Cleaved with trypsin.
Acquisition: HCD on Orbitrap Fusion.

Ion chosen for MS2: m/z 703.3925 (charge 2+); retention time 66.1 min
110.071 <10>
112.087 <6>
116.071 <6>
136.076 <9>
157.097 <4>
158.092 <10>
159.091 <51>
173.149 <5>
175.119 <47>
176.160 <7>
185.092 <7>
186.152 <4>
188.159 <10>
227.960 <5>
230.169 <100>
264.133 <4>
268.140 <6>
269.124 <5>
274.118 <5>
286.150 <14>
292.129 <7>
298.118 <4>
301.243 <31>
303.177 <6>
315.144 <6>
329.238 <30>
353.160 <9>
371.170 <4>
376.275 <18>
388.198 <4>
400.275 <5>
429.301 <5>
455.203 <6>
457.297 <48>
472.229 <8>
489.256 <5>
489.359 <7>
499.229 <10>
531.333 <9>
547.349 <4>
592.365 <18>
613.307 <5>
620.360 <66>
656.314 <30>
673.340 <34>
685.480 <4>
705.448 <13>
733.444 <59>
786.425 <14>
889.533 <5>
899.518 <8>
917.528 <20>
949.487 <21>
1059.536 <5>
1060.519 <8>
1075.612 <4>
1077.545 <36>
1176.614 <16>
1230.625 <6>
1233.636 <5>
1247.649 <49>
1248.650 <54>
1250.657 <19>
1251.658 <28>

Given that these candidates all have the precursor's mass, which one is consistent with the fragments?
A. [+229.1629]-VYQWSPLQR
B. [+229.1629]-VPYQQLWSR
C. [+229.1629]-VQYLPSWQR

C fits best.

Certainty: 0.99
Ions assigned: tag ion 230.169, b3 620.360, b4 733.444, W immonium 159.091, b2 457.297, y1 175.119, y8 1077.545, y5 673.340, a1 301.243, b1 329.238, y5-NH3 656.314, y7 949.487, b6 917.528, a3 592.365, y2-NH3 286.150, y6 786.425, a4 705.448, int PSWQ 499.229, y1-NH3 158.092, Y immonium 136.076, int PSW-H2O 353.160, y3-NH3 472.229, b6-H2O 899.518, y8-NH3 1060.519, int QY 292.129, int PS 185.092, y2 303.177, int WQ 315.144, R-NH3 immonium 112.087, y3 489.256, y8-H2O 1059.536, a2 429.301, a6 889.533, int SW 274.118, int PS-CO 157.097, int QY-CO 264.133, int PSW 371.170